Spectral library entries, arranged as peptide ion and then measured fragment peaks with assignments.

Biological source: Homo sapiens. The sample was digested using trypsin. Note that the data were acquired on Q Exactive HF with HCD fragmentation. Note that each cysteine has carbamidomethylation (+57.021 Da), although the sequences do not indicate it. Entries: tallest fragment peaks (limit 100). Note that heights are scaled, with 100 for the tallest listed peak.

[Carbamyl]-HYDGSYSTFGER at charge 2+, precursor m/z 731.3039
120.081 | 2 [imm F]
124.270 | 4
124.281 | 1
124.381 | 2
136.050 | 4
136.075 | 12 [imm Y]
138.065 | 4
142.387 | 4
142.498 | 2
153.076 | 46 [a(1)+]
158.092 | 4 [y(1)-NH3+]
164.044 | 2
175.118 | 20 [y(1)+]
181.071 | 50 [b(1)+]
187.070 | 1 [int. GE]
228.112 | 5
251.101 | 2 [int. SY]
256.106 | 2
269.124 | 1
273.133 | 38
279.095 | 1 [int. YD]
279.602 | 1
284.101 | 1
287.133 | 1 [y(2)-NH3+]
299.112 | 37
301.128 | 38
304.160 | 2 [y(2)+]
316.137 | 2 [a(2)+]
326.147 | 2
327.106 | 5
334.138 | 1 [int. FGE]
344.130 | 11 [b(2)+]
354.153 | 1
361.181 | 10 [y(3)+]
370.149 | 4
398.144 | 12
405.138 | 1
416.153 | 9
442.133 | 54
459.159 | 3 [b(3)+]
473.171 | 2
481.144 | 1
491.222 | 5 [y(4)-NH3+]
499.155 | 19
508.249 | 11 [y(4)+]
516.182 | 1 [b(4)+]
540.180 | 4
542.194 | 2
550.162 | 4
558.190 | 5
560.206 | 2
568.175 | 22
575.214 | 1
585.204 | 1 [b(5)-H2O+]
586.186 | 8
591.287 | 1 [y(5)-H2O+]
592.275 | 2 [y(5)-NH3+]
609.297 | 12 [y(5)+]
678.319 | 2 [y(6)-H2O+]
679.304 | 3 [y(6)-NH3+]
691.788 | 2
695.273 | 1
696.328 | 35 [y(6)+]
700.794 | 8
703.244 | 3
704.777 | 3
705.267 | 2
709.798 | 50
713.783 | 8
721.253 | 2
722.295 | 3 [precursor-H2O++]
722.789 | 14 [precursor-NH3++]
749.251 | 2
810.304 | 1
818.271 | 3
836.282 | 1
841.381 | 2 [y(7)-H2O+]
842.372 | 1 [y(7)-NH3+]
859.390 | 33 [y(7)+]
893.343 | 1
901.308 | 2
919.317 | 2
928.408 | 3 [y(8)-H2O+]
946.422 | 22 [y(8)+]
959.420 | 2
967.422 | 1
985.434 | 8 [y(9)-H2O+]
1003.443 | 100 [y(9)+]
1058.434 | 1
1074.439 | 1
1083.434 | 1
1100.461 | 6 [y(10)-H2O+]
1118.470 | 96 [y(10)+]
1202.512 | 2
1237.510 | 2
1244.485 | 1
1263.525 | 5 [y(11)-H2O+]
1281.533 | 92 [y(11)+]
1283.516 | 4
1291.525 | 3
How sure: strong, 90%

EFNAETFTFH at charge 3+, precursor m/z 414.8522
120.081 | 89 [imm F]
130.050 | 7
130.065 | 1
140.070 | 1
141.066 | 4
156.077 | 100 [y(1)+]
158.093 | 9
159.092 | 2
167.081 | 2
169.061 | 5
173.092 | 2 [int. AE-CO]
175.119 | 1
176.107 | 3
185.092 | 2
186.090 | 15
195.077 | 1
201.087 | 3 [int. AE]
203.118 | 3
213.087 | 2
214.084 | 1
217.098 | 1
221.128 | 19
231.113 | 53
244.166 | 2
245.092 | 1
249.124 | 15 [a(2)+]
255.147 | 1
257.139 | 2
259.108 | 17 [b(2)-H2O+]
262.119 | 5 [int. FN]
268.109 | 1
272.175 | 1
276.134 | 2 [y(4)++]
277.118 | 6 [b(2)+]
284.125 | 1
285.134 | 9 [y(2)-H2O+]
288.134 | 3
297.121 | 1 [int. NAE-H2O]
298.102 | 3
303.145 | 25 [y(2)+]
306.128 | 2
310.119 | 2
314.150 | 3
315.128 | 3 [int. NAE]
317.653 | 2 [y(5)-H2O++]
325.126 | 1
328.130 | 5
332.161 | 4 [int. TFT-H2O]
333.157 | 3 [int. FNA]
342.149 | 1
344.659 | 2
344.976 | 3
350.172 | 3 [int. TFT]
361.149 | 3
363.126 | 1
368.170 | 1
373.150 | 34 [b(3)-H2O+]
378.181 | 1
381.143 | 1
386.181 | 4 [y(3)-H2O+]
391.162 | 11 [b(3)+]
396.171 | 1
398.171 | 1
399.165 | 4
400.173 | 3
404.193 | 23 [y(3)+]
417.178 | 2
422.686 | 1
425.182 | 1
427.159 | 1
434.205 | 1 [a(4)+]
443.196 | 1
444.188 | 8 [b(4)-H2O+]
445.182 | 2
457.192 | 2
462.197 | 5 [b(4)+]
466.203 | 1
482.203 | 1
500.215 | 1
510.193 | 1
528.209 | 2
531.302 | 3
533.249 | 4 [y(4)-H2O+]
551.262 | 10 [y(4)+]
556.209 | 1
634.299 | 2 [y(5)-H2O+]
639.243 | 1
644.391 | 2
652.310 | 5 [y(5)+]
653.305 | 2
657.253 | 1
745.332 | 4
763.339 | 3 [y(6)-H2O+]
799.344 | 1
834.380 | 1 [y(7)-H2O+]
844.370 | 1
How sure: very strong, 99%